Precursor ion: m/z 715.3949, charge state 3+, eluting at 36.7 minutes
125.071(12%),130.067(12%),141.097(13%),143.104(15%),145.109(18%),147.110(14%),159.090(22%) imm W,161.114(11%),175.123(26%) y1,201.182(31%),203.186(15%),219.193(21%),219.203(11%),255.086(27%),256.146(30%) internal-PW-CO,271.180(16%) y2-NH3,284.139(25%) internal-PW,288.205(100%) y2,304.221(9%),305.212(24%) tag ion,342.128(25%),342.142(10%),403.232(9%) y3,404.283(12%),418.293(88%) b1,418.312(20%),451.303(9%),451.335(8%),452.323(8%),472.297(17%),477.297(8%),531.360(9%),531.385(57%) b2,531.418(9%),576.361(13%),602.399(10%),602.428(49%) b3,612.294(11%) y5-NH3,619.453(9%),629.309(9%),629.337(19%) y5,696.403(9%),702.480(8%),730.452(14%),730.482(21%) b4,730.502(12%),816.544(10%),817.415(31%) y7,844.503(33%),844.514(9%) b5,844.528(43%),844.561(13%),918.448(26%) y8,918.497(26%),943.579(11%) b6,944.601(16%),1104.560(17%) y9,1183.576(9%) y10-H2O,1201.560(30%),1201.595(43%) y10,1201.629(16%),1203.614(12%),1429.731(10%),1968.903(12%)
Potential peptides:
1. (+304.21)-LLAQNVPWTSTPEDIR (99%)
Modified residues: an iTRAQ 8-plex tag on the N-terminus
Mass error: +2.3 ppm
Intensity explained: 50%
Backbone bonds with an ion: 13 of 15
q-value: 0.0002
Measured neutral mass: 2143.163 Da
Stretches of unproven order: S10-T11, P12-E13

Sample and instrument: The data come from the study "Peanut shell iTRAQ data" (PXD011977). The sample analysed here came from Arachis hypogaea. Conditions of this sample: run type: fraction series; material: shell; extract: high-pH reversed-phase peptide fraction; itraq channels: mixed treatment conditions. Proteolysis: trypsin. Run on TripleTOF 5600.